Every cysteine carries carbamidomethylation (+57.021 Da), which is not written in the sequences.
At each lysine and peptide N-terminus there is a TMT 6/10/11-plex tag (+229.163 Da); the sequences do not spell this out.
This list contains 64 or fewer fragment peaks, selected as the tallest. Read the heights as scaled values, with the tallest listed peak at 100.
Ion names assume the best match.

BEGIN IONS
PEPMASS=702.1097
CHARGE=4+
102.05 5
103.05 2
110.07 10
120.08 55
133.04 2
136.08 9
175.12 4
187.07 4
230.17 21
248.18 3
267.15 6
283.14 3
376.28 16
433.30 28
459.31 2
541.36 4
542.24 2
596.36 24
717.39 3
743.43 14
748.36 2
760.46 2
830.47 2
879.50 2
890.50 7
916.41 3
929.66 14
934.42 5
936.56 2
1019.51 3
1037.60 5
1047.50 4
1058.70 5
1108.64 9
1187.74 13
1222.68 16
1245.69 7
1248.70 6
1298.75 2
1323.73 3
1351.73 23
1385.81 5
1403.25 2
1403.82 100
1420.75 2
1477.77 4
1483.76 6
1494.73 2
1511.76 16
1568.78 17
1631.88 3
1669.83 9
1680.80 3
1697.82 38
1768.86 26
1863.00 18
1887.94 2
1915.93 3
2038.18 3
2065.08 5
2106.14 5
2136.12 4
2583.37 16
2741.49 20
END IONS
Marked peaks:
376.28 → y1
433.30 → y2
596.36 → y3
743.43 → y4
890.50 → y5
936.56 → b4
1037.60 → b5
1108.64 → b6
1222.68 → b7
1351.73 → b8
1511.76 → b9
1568.78 → b10
1697.82 → b11
1768.86 → b12
1915.93 → b13
1494.73 → b9-NH3
1680.80 → b11-NH3
1323.73 → a8
1483.76 → a9
1669.83 → a11
1887.94 → a13
187.07 → internal GE
102.05 → imm E
120.08 → imm F
133.04 → imm C(cam)
136.08 → imm Y
230.17 → tag ion
Call: KYGETANECGEAFFFYGK
Certainty: 0.99
Not ruled out: none found
PTMs: only the fixed ones | Theoretical neutral mass: 2804.4088 Da | Error: +0.3 ppm | Matched intensity: 55% | Cleavages seen: 14 of 17 | Species: Homo sapiens | Order taken from the database: K1-E4

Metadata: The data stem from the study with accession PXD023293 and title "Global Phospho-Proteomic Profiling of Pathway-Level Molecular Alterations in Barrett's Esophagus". The sample was obtained from Homo sapiens. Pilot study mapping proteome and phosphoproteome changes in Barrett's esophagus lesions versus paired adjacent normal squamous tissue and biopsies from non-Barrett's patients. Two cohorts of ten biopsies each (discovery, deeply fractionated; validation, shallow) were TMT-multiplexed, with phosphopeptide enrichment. Experimental condition: material: esophageal biopsy; multiplexed: Barrett's esophagus, paired adjacent normal and non-Barrett's control biopsies. Peptides were produced with trypsin as the protease. Instrument | Q Exactive HF-X. Where isotope peaks gave a fragment's charge, it was converted to its singly charged m/z.